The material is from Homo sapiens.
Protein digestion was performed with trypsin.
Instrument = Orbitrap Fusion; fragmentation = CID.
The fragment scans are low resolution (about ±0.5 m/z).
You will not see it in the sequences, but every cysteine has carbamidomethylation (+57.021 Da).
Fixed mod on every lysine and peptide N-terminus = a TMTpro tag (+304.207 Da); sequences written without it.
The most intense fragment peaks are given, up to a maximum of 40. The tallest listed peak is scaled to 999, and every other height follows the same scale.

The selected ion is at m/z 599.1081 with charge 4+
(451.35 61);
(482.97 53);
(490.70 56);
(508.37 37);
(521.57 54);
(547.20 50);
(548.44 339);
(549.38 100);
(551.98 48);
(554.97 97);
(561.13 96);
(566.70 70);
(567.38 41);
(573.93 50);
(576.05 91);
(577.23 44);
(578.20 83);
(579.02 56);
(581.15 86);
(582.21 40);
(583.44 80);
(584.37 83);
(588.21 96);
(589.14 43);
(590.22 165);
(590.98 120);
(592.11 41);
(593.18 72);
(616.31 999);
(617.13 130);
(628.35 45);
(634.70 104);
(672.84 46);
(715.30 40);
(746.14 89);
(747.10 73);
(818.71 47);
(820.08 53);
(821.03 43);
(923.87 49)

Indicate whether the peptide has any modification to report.
No.

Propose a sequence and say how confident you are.
NADVLFSSFQKPK
Est. probability: 98%

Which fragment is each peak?
y1 at 451.35 | b6++ at 482.97 | y2 at 548.44 | y2 isotope at 549.38 | y4++ at 554.97 | b8-H2O++ at 561.13 | b3-NH3 at 588.21 | b3-NH3 isotope at 589.14

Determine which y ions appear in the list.
y1, y2 and y4.

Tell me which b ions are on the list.
b6.